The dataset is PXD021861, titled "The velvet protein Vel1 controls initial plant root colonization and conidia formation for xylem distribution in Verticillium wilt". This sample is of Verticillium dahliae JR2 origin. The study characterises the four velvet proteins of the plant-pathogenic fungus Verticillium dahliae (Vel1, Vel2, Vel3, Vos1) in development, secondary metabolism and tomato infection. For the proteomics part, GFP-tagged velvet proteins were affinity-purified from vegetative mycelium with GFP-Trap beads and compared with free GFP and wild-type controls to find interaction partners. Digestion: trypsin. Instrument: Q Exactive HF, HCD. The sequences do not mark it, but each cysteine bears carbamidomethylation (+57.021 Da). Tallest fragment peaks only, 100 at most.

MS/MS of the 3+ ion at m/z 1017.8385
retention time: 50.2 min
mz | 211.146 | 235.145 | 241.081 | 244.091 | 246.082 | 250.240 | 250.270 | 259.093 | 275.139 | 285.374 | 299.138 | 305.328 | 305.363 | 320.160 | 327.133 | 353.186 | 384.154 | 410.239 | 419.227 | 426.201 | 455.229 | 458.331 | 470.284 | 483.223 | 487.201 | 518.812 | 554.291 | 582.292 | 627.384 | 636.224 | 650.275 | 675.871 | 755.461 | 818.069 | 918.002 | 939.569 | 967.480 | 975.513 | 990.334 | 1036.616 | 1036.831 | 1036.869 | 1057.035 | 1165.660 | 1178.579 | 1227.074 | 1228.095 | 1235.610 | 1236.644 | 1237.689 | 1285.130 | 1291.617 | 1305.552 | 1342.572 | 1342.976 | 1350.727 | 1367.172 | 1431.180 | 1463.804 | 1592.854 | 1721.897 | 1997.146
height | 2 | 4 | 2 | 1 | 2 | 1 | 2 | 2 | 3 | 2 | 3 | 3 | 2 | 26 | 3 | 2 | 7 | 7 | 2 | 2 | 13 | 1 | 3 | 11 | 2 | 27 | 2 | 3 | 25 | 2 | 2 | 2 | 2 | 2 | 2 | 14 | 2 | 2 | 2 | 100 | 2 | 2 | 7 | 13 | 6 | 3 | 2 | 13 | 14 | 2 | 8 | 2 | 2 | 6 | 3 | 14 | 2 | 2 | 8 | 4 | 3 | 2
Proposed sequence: VGYYVNNEYDLEELNAEPPSKPIIER
Chance of being right: 99%
Formula: C137H207N33O46
Precursor error: +2.1 ppm
Cleavages seen: 15 of 25
Protein match: Anti-silencing function protein 1 (BJF96_g6965, A0A2J8FAI9)
Taxon: Verticillium dahliae
Precursor neutral mass: 3050.494 Da
Ion assignments:
y9+: 1036.62
y9++: 518.81
b3+: 320.16
y5+: 627.38
y12+: 1350.73
y8+: 939.57
a4+: 455.23
y10+: 1165.66
y21++: 1235.61
b4+: 483.22
y22++: 1285.13
y13+: 1463.80
internal GYY: 384.15
internal PPSK: 410.24
y18++: 1057.04
y20++: 1178.58
y14+: 1592.85
internal YY-CO: 299.14
internal YY: 327.13
b5+: 582.29
y21-NH3++: 1227.07
y15+: 1721.90
y8++: 470.28
internal DLEE: 487.20
y16++: 918.00
y12++: 675.87
y17++: 975.51
internal EE: 259.09
internal YYV: 426.20
internal EE-H2O: 241.08
internal NE: 244.09